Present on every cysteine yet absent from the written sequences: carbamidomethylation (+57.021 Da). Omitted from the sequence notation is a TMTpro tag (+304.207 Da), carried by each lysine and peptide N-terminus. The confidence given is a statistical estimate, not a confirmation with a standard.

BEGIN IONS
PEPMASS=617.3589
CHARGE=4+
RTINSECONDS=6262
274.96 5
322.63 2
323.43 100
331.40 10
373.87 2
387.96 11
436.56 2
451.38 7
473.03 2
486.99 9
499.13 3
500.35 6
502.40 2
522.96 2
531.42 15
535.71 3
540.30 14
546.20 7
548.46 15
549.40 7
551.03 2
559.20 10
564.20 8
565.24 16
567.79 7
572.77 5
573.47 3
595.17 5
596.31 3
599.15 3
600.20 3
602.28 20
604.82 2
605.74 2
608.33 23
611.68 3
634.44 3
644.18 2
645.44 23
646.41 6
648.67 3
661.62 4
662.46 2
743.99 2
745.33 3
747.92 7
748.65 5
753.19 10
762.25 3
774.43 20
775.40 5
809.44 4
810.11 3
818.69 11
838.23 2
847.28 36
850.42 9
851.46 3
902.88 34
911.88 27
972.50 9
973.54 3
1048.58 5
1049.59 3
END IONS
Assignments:
| m/z | ion |
|---|---|
| 451.38 | y1 +K |
| 548.46 | y2 +P |
| 645.44 | y3 +P |
| 323.43 | y3++ |
| 747.92 | y12++ |
| 564.20 | b3 +DSG |
| 331.40 | b4++ +P |
| 972.50 | b7 +LPT |
| 486.99 | b7++ |
| 818.69 | b14++ |
| 911.88 | b16++ +GE |
| 531.42 | y2-NH3 |
| 753.19 | b13-H2O++ |
| 387.96 | y4++ or b5++ |
| 774.43 | y4 or b5 |
| 847.28 | y14++ or b15++ |
| 549.40 | y2 M+1 |
| 646.41 | y3 M+1 |
| 973.54 | b7 M+1 |
Top hit: DSGPLPTPPGVSLLGEPPK
Confidence in the match: confident, 99%
PTMs: only the fixed ones
Molecular formula: C100[13C]14H186N22[15N]4O33
Monoisotopic mass: 2465.4027 Da
Mass error: +1.5 ppm
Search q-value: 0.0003
Source protein: Isoform 2 of Ribonucleoprotein PTB-binding 1 (RAVER1, Q8IY67-2)
Organism: Homo sapiens
Stretches of unproven order: D1-G3, L5-T7, P8-L14, G15-E16

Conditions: organism=Homo sapiens. Experimental condition: material: cultured cells; health: pancreatic ductal adenocarcinoma (KRAS mutant); extract: total peptides (global proteome); multiplexed conditions: SCH772984 1 uM vs vehicle (DMSO), 1 h and 24 h; fraction: 8. Enzyme: trypsin. Mass spectrometer Orbitrap Fusion Lumos, fragmentation CID. MS2 resolution: low (0.5 m/z tolerance).